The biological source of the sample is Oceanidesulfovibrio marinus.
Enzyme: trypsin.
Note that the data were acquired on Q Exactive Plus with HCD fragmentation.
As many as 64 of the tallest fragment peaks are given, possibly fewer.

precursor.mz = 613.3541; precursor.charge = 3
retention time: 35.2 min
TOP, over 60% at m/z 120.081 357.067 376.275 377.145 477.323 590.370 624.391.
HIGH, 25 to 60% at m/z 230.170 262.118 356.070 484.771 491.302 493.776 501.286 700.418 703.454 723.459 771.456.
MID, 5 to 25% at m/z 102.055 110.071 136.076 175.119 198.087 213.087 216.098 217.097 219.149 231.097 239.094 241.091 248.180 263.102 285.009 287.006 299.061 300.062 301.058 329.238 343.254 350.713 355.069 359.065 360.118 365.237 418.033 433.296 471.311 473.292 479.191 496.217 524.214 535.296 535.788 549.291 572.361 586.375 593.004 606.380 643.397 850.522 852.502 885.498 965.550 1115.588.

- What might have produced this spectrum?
  [+229.1629]-LQTAGANTEVFTK[+229.1629] - very strong

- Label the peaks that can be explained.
  376.275 is y1; 624.391 is y3; 120.081 is imm. F; 477.323 is y2; 230.170 is whole tag; 723.459 is y4; 771.456 is b6; 700.418 is b5; 643.397 is b4; 885.498 is b7; 1115.588 is b9; 572.361 is b3; 102.055 is imm. E; 471.311 is b2; 343.254 is b1; 852.502 is y5; 606.380 is y3-H2O

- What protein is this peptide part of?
  AAA family ATPase (E8L03_01620, A0ABX6NAU5), residues 203 to 215 (other genes whose proteins hold it: 1).

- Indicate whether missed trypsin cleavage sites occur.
  Zero.

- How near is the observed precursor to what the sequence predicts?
  The calculated value is m/z 613.3523, and the resulting error is +2.9 ppm.

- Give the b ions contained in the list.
  b1, b2, b3, b4, b5, b6, b7 and b9.